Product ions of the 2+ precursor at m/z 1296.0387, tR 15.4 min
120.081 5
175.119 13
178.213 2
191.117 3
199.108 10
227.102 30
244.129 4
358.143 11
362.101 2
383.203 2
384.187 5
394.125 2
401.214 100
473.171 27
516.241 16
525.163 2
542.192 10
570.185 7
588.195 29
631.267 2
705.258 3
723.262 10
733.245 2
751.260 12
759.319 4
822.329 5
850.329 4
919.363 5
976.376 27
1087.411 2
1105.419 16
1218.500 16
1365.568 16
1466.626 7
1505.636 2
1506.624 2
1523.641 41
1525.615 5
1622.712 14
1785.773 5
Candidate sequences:
1. FAPEMDDYVGTFLEGC[Carbamidomethyl]QDDPER - 99%
Modifications: carbamidomethylation on C16
Formula: C111H159N27O41S2
Calculated monoisotopic mass: 2590.0628 Da
Neutral mass: 2590.063 Da
Ion assignments: 175.119 [y1], 401.214 [y3], 516.241 [y4], 631.267 [y5], 759.319 [y6], 919.363 [y7], 976.376 [y8], 1105.419 [y9], 1218.500 [y10], 1365.568 [y11], 1466.626 [y12], 1523.641 [y13], 1622.712 [y14], 1785.773 [y15], 383.203 [y3-H2O], 384.187 [y3-NH3], 1087.411 [y9-H2O], 1505.636 [y13-H2O], 1506.624 [y13-NH3], 191.117 [a2], 199.108 [PE-CO internal], 227.102 [PE internal], 358.143 [PEM internal], 362.101 [MDD internal], 394.125 [DDY internal], 473.171 [PEMD internal], 525.163 [MDDY internal], 588.195 [PEMDD internal], 751.260 [PEMDDY internal], 120.081 [imm F]

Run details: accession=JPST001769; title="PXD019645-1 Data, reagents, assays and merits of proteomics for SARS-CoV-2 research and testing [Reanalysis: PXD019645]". Enzymatic digestion was performed using trypsin. The mass spectrometer used for acquisition was Orbitrap Fusion Lumos.